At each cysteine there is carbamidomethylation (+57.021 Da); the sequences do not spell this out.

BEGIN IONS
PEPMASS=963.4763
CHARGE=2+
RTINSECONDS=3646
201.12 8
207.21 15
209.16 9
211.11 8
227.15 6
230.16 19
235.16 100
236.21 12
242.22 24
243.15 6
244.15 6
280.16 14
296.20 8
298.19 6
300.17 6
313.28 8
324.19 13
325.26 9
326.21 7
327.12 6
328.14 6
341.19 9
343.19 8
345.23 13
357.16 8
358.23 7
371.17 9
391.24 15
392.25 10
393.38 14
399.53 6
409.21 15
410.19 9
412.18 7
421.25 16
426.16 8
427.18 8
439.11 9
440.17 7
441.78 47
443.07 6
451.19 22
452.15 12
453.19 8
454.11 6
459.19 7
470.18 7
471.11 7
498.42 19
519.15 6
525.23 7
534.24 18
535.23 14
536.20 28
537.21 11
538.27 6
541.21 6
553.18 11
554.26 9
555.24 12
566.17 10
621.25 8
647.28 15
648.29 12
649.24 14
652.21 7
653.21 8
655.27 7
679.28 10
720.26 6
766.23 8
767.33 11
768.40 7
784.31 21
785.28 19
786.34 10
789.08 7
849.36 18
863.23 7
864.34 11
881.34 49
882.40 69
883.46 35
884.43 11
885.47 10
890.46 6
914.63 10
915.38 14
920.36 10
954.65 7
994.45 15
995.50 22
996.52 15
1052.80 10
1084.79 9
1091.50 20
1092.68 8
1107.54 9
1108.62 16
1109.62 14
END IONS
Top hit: PHWDIADELGILDFER
Estimated probability: 0.99
PTMs: none; Share of listed intensity explained: 22%; Cleavages seen: 10 of 15; Protein match: Serine--tRNA ligase (serS, P37464); Protein positions: 139-154; Stretches of unproven order: P1-H2, E8-L9, G10-I11, F14-R16
Matched peaks: y_3+ at 451.19, y_4+ at 566.17, y_5+ at 679.28, y_7+ at 849.36, y_9+ at 1091.50, b_2+ at 235.16, b_3+ at 421.25, b_4+ at 536.20, b_5+ at 649.24, b_6+ at 720.26, a_2+ at 207.21, a_5+ at 621.25, b_4+ iso1 at 537.21, y_9+ iso1 at 1092.68

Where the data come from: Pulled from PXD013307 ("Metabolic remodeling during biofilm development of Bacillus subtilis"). Sample from Bacillus subtilis subsp. subtilis NCIB 3610 = ATCC 6051 = DSM 10. Sample details: strain: NCIB 3610; material: pellicle biofilm cells; time: 32 h. The proteins were cleaved with trypsin. The experiment used HCD for fragmentation. The fragment scans are low resolution (about ±0.5 m/z).